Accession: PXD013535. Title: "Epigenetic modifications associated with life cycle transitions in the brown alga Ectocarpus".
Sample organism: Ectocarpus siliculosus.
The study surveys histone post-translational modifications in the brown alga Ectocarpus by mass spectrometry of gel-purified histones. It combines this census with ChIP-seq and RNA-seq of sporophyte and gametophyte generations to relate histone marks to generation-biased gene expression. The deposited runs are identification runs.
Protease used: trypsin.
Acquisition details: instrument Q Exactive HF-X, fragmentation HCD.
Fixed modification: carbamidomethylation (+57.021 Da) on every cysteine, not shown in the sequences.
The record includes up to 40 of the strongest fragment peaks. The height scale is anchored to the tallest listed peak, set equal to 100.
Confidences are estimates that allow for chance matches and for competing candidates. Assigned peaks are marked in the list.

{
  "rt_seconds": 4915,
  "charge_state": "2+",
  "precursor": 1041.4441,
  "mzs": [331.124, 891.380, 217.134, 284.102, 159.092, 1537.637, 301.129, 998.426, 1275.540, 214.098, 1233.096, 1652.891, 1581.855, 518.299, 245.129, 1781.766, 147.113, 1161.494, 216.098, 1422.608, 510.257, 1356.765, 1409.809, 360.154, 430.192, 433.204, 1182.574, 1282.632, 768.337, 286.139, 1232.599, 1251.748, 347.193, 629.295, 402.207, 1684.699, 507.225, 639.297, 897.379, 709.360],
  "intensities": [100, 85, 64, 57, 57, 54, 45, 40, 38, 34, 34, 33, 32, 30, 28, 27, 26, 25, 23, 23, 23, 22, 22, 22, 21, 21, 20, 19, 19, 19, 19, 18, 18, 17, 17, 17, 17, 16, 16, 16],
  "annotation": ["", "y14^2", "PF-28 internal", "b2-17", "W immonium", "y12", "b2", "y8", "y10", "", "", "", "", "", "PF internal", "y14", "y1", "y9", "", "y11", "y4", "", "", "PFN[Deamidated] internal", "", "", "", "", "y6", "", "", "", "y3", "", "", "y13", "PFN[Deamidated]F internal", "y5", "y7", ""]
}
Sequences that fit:
1) WNPFN[Deamidated]FNYTEEEYAEK (0.99)
Mods: deamidation on N5; Molecular formula: C97H124N20O32; Calculated mass: 2080.8691 Da; Matched intensity: 58%; Bond coverage: 13 of 15; Protein match: Light harvesting complex protein (LHCP31, D7FUR2); Protein positions: 188-203; Observed mass: 2080.874 Da